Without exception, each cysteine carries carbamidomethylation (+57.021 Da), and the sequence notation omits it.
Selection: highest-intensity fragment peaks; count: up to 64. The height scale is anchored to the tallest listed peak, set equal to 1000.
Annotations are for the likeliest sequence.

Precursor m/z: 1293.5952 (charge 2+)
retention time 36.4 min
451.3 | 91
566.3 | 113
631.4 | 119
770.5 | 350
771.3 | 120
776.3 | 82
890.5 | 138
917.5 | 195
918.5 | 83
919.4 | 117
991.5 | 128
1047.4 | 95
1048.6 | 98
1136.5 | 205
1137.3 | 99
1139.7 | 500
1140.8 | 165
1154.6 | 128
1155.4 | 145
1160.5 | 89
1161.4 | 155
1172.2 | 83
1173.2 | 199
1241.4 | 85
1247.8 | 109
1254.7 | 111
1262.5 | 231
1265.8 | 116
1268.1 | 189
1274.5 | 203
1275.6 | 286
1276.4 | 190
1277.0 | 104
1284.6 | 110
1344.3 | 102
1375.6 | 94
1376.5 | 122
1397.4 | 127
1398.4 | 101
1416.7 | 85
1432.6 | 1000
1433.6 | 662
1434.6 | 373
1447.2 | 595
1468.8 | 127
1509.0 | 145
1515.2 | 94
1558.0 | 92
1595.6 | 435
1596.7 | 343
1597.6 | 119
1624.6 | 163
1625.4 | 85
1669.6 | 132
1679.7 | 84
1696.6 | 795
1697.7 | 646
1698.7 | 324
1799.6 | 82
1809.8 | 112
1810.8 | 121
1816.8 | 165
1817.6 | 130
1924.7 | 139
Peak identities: y3 at 451.3, y4 at 566.3, y6 at 770.5, y7 at 917.5, y9 at 1160.5, y10 at 1274.5, y11 at 1375.6, y12 at 1432.6, y13 at 1595.6, y14 at 1696.6, y15 at 1809.8, y16 at 1924.7, b8 at 890.5, b9 at 991.5, b10 at 1154.6, b15 at 1669.6, b16 at 1816.8, y14-NH3 at 1679.7, b10-H2O at 1136.5, y6 isotope at 771.3, y7 isotope at 918.5, y12 isotope at 1433.6, y13 isotope at 1596.7, y14 isotope at 1697.7, y15 isotope at 1810.8, b16 isotope at 1817.6
First choice: IEAYNADITYGTNNEFGFDYLR
Match confidence: 0.99
Molecular formula: C117H164N28O39 | Monoisotopic mass: 2585.1710 Da | Mass error: +1.9 ppm | Intensity explained: 52% | Backbone bonds with an ion: 12 of 21 | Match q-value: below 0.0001 | Species: Eubacterium limosum | Observed mass: 2585.176 Da | Residues the ladder does not order: I1-A6, N14-E15, G17-F18, Y20-R22

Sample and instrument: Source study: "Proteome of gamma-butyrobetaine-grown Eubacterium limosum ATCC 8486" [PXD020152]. Biological source: Eubacterium limosum. Conditions of this sample: strain: ATCC 8486; genome: CP019962.1; material: cells; treatment: gamma-butyrobetaine as growth substrate; dose: 50 mM; medium: defined anaerobic low salt medium. Digestion: trypsin. What were the spectra measured on? Orbitrap Fusion. Fragment m/z values are accurate only to about 0.5.